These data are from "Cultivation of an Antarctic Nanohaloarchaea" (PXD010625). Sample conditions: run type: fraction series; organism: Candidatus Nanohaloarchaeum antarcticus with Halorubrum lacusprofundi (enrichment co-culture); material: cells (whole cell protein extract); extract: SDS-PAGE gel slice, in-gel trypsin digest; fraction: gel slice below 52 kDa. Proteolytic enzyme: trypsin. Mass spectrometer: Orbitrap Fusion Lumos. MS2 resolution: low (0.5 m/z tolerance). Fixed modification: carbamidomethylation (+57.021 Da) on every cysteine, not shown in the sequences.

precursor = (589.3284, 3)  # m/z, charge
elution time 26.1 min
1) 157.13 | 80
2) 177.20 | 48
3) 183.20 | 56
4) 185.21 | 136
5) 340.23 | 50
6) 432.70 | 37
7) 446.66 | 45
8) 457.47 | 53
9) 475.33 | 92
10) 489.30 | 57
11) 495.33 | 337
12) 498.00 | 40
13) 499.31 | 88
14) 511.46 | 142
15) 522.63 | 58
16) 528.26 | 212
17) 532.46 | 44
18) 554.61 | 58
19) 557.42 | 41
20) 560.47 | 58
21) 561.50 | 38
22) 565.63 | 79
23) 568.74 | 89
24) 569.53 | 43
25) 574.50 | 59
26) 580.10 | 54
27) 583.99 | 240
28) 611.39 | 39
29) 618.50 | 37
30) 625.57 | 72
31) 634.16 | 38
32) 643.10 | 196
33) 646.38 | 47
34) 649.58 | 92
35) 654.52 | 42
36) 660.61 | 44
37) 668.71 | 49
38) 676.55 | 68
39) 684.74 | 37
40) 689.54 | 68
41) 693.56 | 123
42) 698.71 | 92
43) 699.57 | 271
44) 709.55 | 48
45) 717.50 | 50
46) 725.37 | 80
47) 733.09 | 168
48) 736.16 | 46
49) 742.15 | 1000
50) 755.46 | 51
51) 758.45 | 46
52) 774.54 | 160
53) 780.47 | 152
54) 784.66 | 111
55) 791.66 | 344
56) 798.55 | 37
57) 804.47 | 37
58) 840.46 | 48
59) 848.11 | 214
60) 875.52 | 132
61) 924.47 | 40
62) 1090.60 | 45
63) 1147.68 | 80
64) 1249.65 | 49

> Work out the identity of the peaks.
mz,ion
157.13,a2+
185.21,b2+
475.33,y5+
495.33,y14+++
528.26,y15+++
574.50,y11++
643.10,y12++
646.38,b12++
676.55,b7+
693.56,y13++
725.37,y7+
733.09,y14-H2O++
742.15,y14++
791.66,y15++
840.46,y8+
848.11,y16++
1090.60,y10+
1147.68,y11+

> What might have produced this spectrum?
AIVPTHGHLDHIGAISK 99%

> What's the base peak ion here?
That peak, m/z 742.15, is y14++: the last 14 residues (PTHGHLDHIGAISK), charge 2+.

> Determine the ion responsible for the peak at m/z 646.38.
The ion b12++ accounts for m/z 646.38: the first 12 residues (AIVPTHGHLDHI), charge 2+.

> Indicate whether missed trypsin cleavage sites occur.
None.